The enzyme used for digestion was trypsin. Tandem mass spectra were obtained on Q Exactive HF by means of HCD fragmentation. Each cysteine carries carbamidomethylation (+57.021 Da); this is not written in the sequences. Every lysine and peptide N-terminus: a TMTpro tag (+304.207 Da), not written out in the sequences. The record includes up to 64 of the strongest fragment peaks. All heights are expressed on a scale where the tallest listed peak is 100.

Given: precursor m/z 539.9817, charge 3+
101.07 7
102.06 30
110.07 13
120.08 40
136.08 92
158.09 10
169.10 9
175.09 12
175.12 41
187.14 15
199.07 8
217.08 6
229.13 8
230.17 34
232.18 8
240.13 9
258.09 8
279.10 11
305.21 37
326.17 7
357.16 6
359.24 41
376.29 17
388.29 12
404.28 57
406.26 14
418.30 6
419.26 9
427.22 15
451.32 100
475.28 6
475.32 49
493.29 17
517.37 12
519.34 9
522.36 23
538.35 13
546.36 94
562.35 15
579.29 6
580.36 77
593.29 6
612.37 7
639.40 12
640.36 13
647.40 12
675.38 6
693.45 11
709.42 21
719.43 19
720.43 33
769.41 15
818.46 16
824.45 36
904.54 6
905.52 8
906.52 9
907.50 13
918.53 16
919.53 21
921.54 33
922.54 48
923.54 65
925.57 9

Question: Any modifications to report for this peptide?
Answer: No reportable modification.

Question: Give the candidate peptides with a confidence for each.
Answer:
- VAAYDTIEK (99%)

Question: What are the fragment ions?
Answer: {"y1+": 451.32, "y2+": 580.36, "y3+": 693.45, "b1+": 404.28, "b2+": 475.32, "b3+": 546.36, "b4+": 709.42, "b5+": 824.45, "y2-H2O+": 562.35, "a1+": 376.29, "imm E": 102.06, "imm Y": 136.08, "whole tag": 305.21}

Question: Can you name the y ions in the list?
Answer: y1, y2 and y3.

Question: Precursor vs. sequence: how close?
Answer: theoretical_mz=539.9830; error=-2.3 ppm.

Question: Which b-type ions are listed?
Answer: b1, b2, b3, b4 and b5.

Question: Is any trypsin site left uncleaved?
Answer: No missed cleavages.